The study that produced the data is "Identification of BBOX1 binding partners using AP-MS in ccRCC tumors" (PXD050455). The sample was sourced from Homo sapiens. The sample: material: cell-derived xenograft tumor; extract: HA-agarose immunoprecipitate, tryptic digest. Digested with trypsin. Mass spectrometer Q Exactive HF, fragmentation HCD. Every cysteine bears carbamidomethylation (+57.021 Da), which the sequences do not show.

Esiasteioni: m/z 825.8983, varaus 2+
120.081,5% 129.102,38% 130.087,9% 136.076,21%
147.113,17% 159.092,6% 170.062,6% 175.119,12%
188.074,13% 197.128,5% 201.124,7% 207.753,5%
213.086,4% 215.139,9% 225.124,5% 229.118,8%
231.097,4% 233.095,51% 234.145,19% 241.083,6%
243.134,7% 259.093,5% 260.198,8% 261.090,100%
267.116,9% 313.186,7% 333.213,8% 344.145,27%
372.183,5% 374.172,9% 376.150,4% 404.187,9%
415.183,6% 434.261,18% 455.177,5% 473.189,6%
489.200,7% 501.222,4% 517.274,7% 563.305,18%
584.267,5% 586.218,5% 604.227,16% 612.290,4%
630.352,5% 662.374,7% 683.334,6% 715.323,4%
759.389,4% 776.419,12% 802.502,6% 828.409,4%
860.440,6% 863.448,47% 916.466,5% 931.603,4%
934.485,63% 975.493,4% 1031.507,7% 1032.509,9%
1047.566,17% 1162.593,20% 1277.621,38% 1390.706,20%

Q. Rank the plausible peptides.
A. MEIDDLASNVETVSK (confidence 0.99)

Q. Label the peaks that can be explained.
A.
| m/z | ion |
|---|---|
| 147.113 | y1 |
| 234.145 | y2 |
| 333.213 | y3 |
| 434.261 | y4 |
| 563.305 | y5 |
| 662.374 | y6 |
| 776.419 | y7 |
| 863.448 | y8 |
| 934.485 | y9 |
| 1047.566 | y10 |
| 1162.593 | y11 |
| 1277.621 | y12 |
| 1390.706 | y13 |
| 261.090 | b2 |
| 374.172 | b3 |
| 489.200 | b4 |
| 604.227 | b5 |
| 129.102 | y1-H2O |
| 130.087 | y1-NH3 |
| 759.389 | y7-NH3 |
| 916.466 | y9-H2O |
| 586.218 | b5-H2O |
| 233.095 | a2 |
| 201.124 | int. TV |
| 213.086 | int. ET-H2O |
| 215.139 | int. EI-CO |
| 225.124 | int. EI-H2O |
| 229.118 | int. ID |
| 231.097 | int. ET |
| 243.134 | int. EI |
| 344.145 | int. IDD |
| 415.183 | int. DDLA |
| 473.189 | int. EIDD |

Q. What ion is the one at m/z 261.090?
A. The peak at m/z 261.090 is b2: the first 2 residues (ME), charge 1+.